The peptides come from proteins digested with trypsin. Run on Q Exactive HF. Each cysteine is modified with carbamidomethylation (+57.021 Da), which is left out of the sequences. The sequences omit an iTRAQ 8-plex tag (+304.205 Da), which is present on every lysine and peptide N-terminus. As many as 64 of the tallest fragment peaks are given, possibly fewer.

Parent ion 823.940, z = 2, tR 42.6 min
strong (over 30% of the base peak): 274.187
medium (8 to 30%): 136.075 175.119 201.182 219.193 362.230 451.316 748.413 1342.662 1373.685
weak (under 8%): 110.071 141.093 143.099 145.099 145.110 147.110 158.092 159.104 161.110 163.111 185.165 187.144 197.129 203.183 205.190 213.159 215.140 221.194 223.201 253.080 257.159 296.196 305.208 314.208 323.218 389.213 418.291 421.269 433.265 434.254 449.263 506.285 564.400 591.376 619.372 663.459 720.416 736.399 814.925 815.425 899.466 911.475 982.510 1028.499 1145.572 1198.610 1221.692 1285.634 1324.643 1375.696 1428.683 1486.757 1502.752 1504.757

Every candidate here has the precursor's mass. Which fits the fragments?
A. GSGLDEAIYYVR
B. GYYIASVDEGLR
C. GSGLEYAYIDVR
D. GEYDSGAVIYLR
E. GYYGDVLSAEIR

Answer: C
In terms of matched b and y ions, the counts are 10 for A, 3 for B, 17 for C, 3 for D and 3 for E.

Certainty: very strong
Peak identities:
y2: 274.187
y1: 175.119
Y immonium: 136.075
b5: 748.413
b1: 362.230
b10: 1373.685
b7: 982.510
b6: 911.475
y7: 899.466
b4: 619.372
y2-NH3: 257.159
b3: 506.285
b2: 449.263
b8: 1145.572
a4: 591.376
y11: 1285.634
y10: 1198.610
y1-NH3: 158.092
y3: 389.213
precursor-NH3++: 815.425
y6: 736.399
y8: 1028.499
a2: 421.269
precursor-H2O++: 814.925
a5: 720.416